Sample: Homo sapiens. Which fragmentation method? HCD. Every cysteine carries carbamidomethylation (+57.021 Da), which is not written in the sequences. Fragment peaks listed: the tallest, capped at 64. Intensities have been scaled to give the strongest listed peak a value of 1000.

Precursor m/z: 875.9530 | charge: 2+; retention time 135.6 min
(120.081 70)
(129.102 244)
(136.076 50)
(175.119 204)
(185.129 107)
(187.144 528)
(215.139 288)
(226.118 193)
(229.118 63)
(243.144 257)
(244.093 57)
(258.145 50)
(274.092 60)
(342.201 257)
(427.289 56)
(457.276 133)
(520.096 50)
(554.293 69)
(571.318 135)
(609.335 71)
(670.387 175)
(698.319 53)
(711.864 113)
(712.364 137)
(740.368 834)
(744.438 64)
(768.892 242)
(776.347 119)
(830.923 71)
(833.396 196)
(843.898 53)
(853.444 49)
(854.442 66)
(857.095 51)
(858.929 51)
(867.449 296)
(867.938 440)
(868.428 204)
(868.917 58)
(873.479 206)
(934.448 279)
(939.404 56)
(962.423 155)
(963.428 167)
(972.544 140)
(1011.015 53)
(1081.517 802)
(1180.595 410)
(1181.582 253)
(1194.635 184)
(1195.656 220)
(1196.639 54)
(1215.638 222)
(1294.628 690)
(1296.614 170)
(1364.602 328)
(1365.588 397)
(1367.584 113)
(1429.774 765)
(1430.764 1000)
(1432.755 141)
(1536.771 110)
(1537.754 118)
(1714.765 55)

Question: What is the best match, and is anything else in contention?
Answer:
- TLNKNVFTSAEELER (99%)

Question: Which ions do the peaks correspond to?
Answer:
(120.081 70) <imm F>
(129.102 244) <unknown>
(136.076 50) <unknown>
(175.119 204) <y1>
(185.129 107) <unknown>
(187.144 528) <a2>
(215.139 288) <b2>
(226.118 193) <unknown>
(229.118 63) <unknown>
(243.144 257) <unknown>
(244.093 57) <unknown>
(258.145 50) <unknown>
(274.092 60) <unknown>
(342.201 257) <unknown>
(427.289 56) <unknown>
(457.276 133) <b4>
(520.096 50) <unknown>
(554.293 69) <b5-NH3>
(571.318 135) <b5>
(609.335 71) <unknown>
(670.387 175) <b6>
(698.319 53) <unknown>
(711.864 113) <y12++>
(712.364 137) <y12++ 13C>
(740.368 834) <unknown>
(744.438 64) <unknown>
(768.892 242) <y13++>
(776.347 119) <unknown>
(830.923 71) <unknown>
(833.396 196) <y7>
(843.898 53) <unknown>
(853.444 49) <unknown>
(854.442 66) <unknown>
(857.095 51) <unknown>
(858.929 51) <unknown>
(867.449 296) <p-NH3++>
(867.938 440) <unknown>
(868.428 204) <unknown>
(868.917 58) <unknown>
(873.479 206) <unknown>
(934.448 279) <y8>
(939.404 56) <unknown>
(962.423 155) <unknown>
(963.428 167) <unknown>
(972.544 140) <unknown>
(1011.015 53) <unknown>
(1081.517 802) <y9>
(1180.595 410) <y10>
(1181.582 253) <unknown>
(1194.635 184) <unknown>
(1195.656 220) <unknown>
(1196.639 54) <unknown>
(1215.638 222) <unknown>
(1294.628 690) <y11>
(1296.614 170) <unknown>
(1364.602 328) <unknown>
(1365.588 397) <unknown>
(1367.584 113) <unknown>
(1429.774 765) <unknown>
(1430.764 1000) <unknown>
(1432.755 141) <unknown>
(1536.771 110) <y13>
(1537.754 118) <unknown>
(1714.765 55) <unknown>

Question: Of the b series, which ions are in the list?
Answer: b2, b4, b5 and b6.